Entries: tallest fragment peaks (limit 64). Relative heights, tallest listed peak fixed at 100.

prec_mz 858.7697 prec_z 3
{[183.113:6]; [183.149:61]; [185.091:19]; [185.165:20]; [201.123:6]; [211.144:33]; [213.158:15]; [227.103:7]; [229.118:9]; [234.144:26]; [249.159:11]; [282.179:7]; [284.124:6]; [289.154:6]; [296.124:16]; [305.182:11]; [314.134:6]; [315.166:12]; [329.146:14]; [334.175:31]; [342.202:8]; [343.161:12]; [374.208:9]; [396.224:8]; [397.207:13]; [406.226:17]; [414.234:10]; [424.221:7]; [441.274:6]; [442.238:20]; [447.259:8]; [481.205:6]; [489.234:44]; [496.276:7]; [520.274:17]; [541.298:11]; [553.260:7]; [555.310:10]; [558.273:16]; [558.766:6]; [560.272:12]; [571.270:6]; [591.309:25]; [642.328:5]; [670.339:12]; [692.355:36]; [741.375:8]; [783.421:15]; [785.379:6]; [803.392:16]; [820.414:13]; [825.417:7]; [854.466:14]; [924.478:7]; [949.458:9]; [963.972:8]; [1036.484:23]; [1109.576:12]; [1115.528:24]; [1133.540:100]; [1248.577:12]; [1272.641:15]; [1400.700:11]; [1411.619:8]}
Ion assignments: y2 +SK (234.144); y3 +A (305.182); y4 +T (406.226); y5 +N (520.274); y6 +A (591.309); y7 +T (692.355); y8 +Q (820.414); y9 +E (949.458); y10 +S (1036.484); y11 +P (1133.540); y12 +D (1248.577); y13 +Y (1411.619); b2 +IV (213.158); b5 +GGD (442.238); b6 +L (555.310); b8 +VE (783.421); y8-NH3 (803.392); y11-H2O (1115.528); y11-H2O^2 (558.273); y11-NH3^2 (558.766); b5-H2O (424.221); a2 (185.165); a5 (414.234); PI-CO internal (183.149); PS internal (185.091); DL-CO internal (201.123); PI internal (211.144); DL internal (229.118); API internal (282.179); PSE-H2O internal (296.124); PSE internal (314.134); VGGD internal (329.146); LVE internal (342.202); GGDL internal (343.161); PIY internal (374.208); EVAP internal (397.207); PIYD internal (489.234)
Candidate: IVGGDLVEVAPIYDPSEQTANTASK - 99%
Modified residues: none
Chemical formula: C112H180N28O41
Precursor mass error: +0.5 ppm
Share of listed intensity explained: 74%
Backbone bonds with an ion: 16 of 24

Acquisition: The sample was obtained from Priestia megaterium NBRC 15308 = ATCC 14581. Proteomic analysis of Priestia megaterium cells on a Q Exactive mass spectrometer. Recorded for this sample: strain: NBRC 15308 (ATCC 14581). Proteolytic enzyme: trypsin. Instrument | Q Exactive.